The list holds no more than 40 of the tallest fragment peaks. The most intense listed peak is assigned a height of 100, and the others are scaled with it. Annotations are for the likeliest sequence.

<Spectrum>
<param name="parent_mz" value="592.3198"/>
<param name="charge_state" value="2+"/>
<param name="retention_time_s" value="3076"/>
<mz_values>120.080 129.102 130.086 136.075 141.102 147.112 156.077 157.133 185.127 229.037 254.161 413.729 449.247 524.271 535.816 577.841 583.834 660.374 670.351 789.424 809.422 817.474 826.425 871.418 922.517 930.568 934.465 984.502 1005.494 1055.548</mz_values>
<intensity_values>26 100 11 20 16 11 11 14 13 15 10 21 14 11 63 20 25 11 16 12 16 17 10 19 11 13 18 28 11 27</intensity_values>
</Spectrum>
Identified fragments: 147.11 is y1; 524.27 is y4; 871.42 is y7; 984.50 is y8; 1055.55 is y9; 660.37 is b6; 789.42 is b7; 129.10 is y1-H2O; 130.09 is y1-NH3; 120.08 is imm F
Best candidate: KALEAFETFK
Confidence: 0.99
PTMs: none | Calculated monoisotopic mass: 1182.6285 Da | Matched intensity: 42% | Backbone bonds with an ion: 6 of 9 | Protein: Sorbitol dehydrogenase (SORD, Q00796) | Position in protein: 330-339 | Species: Homo sapiens | Observed mass: 1182.625 Da | Stretches of unproven order: E4-F6, T8-F9

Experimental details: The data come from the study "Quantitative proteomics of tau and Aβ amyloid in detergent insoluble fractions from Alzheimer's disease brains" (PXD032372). The origin of the sample is Homo sapiens. The sample: material: frontal cortex; clinical group: Alzheimer's disease. Cleavage enzyme: Lys-N. The instrument was Orbitrap Eclipse, and the fragmentation method was HCD.